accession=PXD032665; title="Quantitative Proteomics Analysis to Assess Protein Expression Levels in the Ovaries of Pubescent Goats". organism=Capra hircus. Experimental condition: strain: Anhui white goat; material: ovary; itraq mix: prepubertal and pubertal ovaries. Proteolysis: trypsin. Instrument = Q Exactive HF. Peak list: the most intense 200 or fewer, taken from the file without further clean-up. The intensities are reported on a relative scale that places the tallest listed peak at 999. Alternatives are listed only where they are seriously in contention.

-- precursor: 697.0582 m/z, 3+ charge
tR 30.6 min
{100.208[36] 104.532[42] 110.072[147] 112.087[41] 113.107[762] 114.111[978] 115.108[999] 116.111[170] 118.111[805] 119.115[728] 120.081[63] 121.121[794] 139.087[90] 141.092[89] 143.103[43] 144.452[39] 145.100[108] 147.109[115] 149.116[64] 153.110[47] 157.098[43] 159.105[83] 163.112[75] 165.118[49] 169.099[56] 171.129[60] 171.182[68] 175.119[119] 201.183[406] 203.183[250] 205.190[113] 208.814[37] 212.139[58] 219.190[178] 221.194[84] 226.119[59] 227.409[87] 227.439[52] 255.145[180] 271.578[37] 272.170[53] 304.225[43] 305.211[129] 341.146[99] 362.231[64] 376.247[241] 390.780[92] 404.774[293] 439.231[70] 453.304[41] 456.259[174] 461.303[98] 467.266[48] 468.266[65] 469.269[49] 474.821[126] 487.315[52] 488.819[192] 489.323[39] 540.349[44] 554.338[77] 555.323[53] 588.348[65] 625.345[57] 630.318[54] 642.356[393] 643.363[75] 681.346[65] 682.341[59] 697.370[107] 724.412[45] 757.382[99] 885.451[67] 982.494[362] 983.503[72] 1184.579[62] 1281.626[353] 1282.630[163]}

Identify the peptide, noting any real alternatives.
* [iTRAQ8plex]-AK[iTRAQ8plex]PAMPQDSVPSPR (prob. 99%)

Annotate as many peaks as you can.
m/z 115.108: reporter
m/z 114.111: reporter
m/z 118.111: reporter
m/z 121.121: reporter
m/z 113.107: reporter
m/z 119.115: reporter
m/z 642.356: y6
m/z 982.494: y9
m/z 1281.626: y12
m/z 404.774: b2^2+
m/z 376.247: b1
m/z 488.819: b4^2+
m/z 255.145: y2-NH3
m/z 456.259: y4
m/z 116.111: reporter
m/z 1282.630: y12 iso1
m/z 305.211: whole tag
m/z 175.119: y1
m/z 341.146: int(PQD)
m/z 757.382: y7
m/z 554.338: b5^2+
m/z 643.363: y6 iso1
m/z 983.503: y9 iso1
m/z 439.231: y4-NH3
m/z 885.451: y8
m/z 1184.579: y11
m/z 226.119: int(PQ)
m/z 169.099: int(PA)
m/z 272.170: y2
m/z 555.323: y5
m/z 724.412: b8^2+
m/z 453.304: b3^2+
m/z 112.087: immonium R-NH3
m/z 489.323: b4^2+ iso1